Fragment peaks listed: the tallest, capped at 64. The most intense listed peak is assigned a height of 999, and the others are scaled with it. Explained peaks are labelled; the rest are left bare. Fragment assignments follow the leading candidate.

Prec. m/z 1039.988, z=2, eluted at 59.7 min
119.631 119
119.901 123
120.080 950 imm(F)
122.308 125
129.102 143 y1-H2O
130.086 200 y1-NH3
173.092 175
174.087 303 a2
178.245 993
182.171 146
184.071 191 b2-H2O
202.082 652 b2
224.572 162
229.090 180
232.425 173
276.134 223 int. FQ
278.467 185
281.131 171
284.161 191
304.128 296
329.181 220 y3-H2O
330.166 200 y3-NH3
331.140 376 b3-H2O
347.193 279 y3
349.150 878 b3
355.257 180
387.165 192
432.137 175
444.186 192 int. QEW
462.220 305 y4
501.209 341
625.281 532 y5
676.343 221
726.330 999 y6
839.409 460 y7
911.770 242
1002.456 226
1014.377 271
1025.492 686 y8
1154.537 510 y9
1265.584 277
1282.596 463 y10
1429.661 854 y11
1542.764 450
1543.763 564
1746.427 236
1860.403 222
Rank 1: NSFSTLFQEWLTYDEAK
Reliability: 99%
Alternatives: none found
Modifications: none; Theoretical neutral mass: 2077.9633 Da; Intensity explained: 59%; Bonds covered: 11 of 16; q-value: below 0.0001

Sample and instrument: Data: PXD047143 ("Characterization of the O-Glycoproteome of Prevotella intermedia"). The specimen is from Prevotella intermedia ATCC 25611 = DSM 20706. Digestion protease: trypsin. The experiment used Orbitrap Fusion Lumos as its mass spectrometer.